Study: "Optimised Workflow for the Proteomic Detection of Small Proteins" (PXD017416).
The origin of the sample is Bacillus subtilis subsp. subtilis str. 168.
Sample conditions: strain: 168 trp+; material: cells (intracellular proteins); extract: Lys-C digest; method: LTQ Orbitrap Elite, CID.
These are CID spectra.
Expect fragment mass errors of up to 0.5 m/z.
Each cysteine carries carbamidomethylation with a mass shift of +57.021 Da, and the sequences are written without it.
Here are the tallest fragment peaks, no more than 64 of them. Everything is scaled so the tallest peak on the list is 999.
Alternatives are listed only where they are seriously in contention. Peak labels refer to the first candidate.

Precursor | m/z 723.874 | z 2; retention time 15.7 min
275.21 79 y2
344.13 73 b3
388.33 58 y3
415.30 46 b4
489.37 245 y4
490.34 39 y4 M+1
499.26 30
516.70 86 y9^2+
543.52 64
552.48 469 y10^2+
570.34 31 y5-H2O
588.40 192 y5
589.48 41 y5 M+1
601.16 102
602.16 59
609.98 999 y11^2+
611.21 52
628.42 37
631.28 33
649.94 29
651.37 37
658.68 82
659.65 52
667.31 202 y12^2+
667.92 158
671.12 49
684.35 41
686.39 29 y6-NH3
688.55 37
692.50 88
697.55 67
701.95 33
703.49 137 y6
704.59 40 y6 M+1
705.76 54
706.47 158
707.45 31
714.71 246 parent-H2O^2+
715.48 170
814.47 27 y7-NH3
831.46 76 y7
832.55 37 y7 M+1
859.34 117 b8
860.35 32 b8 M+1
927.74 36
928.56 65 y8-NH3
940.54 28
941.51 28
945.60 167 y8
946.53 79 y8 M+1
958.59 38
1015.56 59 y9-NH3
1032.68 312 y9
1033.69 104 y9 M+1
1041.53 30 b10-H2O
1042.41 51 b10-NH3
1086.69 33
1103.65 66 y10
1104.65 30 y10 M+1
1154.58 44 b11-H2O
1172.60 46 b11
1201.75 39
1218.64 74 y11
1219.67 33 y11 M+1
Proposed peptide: IDDASNQDVTIKK
P(correct): 0.99
Close rivals: n/a
Modifications: none
Molecular formula: C60H103N17O24
Monoisotopic mass: 1445.7362 Da
Share of listed intensity explained: 73%
Backbone bonds with an ion: 11 of 12
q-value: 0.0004
From protein: Uncharacterized ABC transporter substrate-binding lipoprotein YvrC (yvrC, O34805)
Species: Bacillus subtilis
Order taken from the database: none